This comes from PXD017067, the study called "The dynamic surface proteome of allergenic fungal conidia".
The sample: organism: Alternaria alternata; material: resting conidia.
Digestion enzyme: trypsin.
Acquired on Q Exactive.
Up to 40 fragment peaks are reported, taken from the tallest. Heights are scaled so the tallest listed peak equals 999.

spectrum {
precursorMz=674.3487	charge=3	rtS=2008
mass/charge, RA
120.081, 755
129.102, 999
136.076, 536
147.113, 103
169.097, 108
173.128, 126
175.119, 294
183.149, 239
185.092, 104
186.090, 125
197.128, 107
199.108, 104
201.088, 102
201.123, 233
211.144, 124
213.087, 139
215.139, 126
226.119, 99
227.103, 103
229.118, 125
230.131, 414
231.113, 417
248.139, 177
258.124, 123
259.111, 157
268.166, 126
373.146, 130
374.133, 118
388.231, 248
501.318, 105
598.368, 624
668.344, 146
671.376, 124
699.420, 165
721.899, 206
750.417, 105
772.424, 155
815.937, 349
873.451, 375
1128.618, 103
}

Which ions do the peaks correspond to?
Imm-F 120.081
y(1) 175.119
int. PI-CO 183.149
int. TP 199.108
int. PI 211.144
a(2) 248.139
b(2)-H2O 258.124
b(2)-NH3 259.111
int. PIG 268.166
b(3)-NH3 374.133
y(4) 388.231
y(5) 501.318
y(6) 598.368
parent-H2O^3+ 668.344
y(13)^2+ 671.376
y(7) 699.420
y(14)^2+ 721.899
y(15)^2+ 772.424
y(16)^2+ 815.937
y(17)^2+ 873.451
y(11) 1128.618

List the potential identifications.
QFDSTTGRGPFQTPIGVGR, 90%

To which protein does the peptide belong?
peptidylprolyl isomerase (AA0117_g7784, A0A177DNQ8, Alternaria alternata), residues 40 to 58.